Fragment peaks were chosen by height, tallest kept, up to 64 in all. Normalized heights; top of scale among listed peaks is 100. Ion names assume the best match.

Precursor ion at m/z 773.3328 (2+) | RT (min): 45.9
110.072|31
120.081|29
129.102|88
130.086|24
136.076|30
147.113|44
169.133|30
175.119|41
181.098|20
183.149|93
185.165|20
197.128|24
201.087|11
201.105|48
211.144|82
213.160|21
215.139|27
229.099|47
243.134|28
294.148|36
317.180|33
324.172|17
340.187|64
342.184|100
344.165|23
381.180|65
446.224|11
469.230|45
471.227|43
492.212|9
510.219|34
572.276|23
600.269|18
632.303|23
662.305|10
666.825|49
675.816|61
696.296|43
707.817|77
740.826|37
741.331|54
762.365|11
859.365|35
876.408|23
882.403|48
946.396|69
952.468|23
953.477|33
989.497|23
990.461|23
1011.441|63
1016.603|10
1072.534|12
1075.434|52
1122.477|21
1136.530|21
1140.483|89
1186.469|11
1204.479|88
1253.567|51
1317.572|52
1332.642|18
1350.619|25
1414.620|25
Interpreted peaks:
ion	m/z
y1+ +K	147.11
y2+ +M[Oxidation]	294.15
y3+ +S	381.18
y4+ +E	510.22
y5+ +W	696.30
y6+ +Y	859.37
y7+ +S	946.40
y8+ +E	1075.43
y9+ +E	1204.48
y10+ +L	1317.57
y11+ +P	1414.62
y11++	707.82
b2+ +MP	229.10
b3+ +L	342.18
b4+ +E	471.23
b5+ +E	600.27
y1-H2O+	129.10
y1-NH3+	130.09
y3-CH4SO+	317.18
y4-CH4SO+	446.22
y4-H2O+	492.21
y5-CH4SO+	632.30
y7-CH4SO+	882.40
y8-CH4SO+	1011.44
y9-CH4SO+	1140.48
y9-H2O+	1186.47
y10-CH4SO+	1253.57
y11-CH4SO+	1350.62
y11-CH4SO++	675.82
b3-H2O+	324.17
a2+	201.11
a5+	572.28
parent-CH4SO++	741.33
internal-PLE	340.19
internal-PLEE	469.23
immonium Y	136.08
Proposed peptide: MPLEESYWESM[Oxidation]K
Match confidence: 85%
Could also be: MPLEESYWDTM[Oxidation]K [10%]
The evidence is split between these peptides.
Modified residues: oxidation on M11; Elemental formula: C68H100N14O23S2; Calculated monoisotopic mass: 1544.6527 Da; Error: -1.1 ppm; Backbone bonds with an ion: 11 of 11; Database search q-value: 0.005; Precursor neutral mass: 1544.651 Da; Residues the ladder does not order: none

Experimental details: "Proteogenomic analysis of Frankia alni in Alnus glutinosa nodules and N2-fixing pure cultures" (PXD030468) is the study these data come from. Experimental condition: organism: Frankia alni; strain: ACN14a. The digestion used trypsin. Tandem mass spectra were obtained on Q Exactive HF.